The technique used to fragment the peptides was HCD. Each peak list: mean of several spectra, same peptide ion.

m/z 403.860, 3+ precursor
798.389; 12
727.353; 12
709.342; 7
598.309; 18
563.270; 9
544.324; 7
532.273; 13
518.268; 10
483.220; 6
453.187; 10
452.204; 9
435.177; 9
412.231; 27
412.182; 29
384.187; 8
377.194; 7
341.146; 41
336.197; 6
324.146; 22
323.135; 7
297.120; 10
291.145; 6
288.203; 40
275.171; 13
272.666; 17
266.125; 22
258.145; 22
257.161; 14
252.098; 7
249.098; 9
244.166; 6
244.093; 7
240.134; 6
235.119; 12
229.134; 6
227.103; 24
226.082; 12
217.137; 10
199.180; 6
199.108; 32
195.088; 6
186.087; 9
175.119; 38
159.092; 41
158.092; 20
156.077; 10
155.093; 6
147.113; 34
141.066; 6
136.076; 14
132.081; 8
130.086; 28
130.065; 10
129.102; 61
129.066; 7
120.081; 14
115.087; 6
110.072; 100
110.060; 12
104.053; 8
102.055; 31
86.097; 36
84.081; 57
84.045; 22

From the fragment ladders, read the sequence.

Charge 3+ and m/z 403.860 put the neutral mass of the precursor at 1208.558 Da.

The y ladder begins at 19.018 (water plus a proton) and is read from the C-terminus:
y1 147.113: +128.095 = K
y2 275.171: +128.058 = Q
y3 412.231: +137.060 = H
y4 598.309: +186.078 = W
y5 727.353: +129.044 = E
y6 798.389: +71.036 = A
Subtract the last y ion from the whole peptide (MH+): 411.18 = a gap (residues unknown)

The b series goes from the N-terminus, and its starting value is a proton (1.007):
b2 227.103: +226.096 = possibly E + P (order not shown)
b3 341.146: +114.043 = N
b4 412.182: +71.036 = A
b5 483.220: +71.038 = A

So far the sequence reads <gap 226.096>NAAEWHQK, with masses in place of the unread parts.

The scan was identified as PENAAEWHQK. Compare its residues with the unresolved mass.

226.096 = PE (calculated 226.095)
Peptide mass: 1208.557 Da (calculated).

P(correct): 0.99
Marked peaks: 84.045 Imm-E-H2O; 84.081 Imm-K-NH3; 102.055 Imm-E; 110.072 Imm-H; 129.102 y1-H2O; 130.086 y1-NH3; 147.113 y1; 158.092 int NA-CO; 159.092 Imm-W; 186.087 int NA; 199.108 a2; 226.082 int EN-H2O; 227.103 b2; 244.093 int EN; 257.161 y2-H2O; 258.145 y2-NH3; 266.125 int HQ; 275.171 y2; 291.145 y4-NH3^2+; 323.135 b3-H2O; 324.146 int WH; 341.146 b3; 384.187 a4; 412.182 b4; 412.231 y3; 435.177 int EWH-H2O; 452.204 int WHQ; 453.187 int EWH; 483.220 b5; 598.309 y4; 709.342 y5-H2O; 727.353 y5; 798.389 y6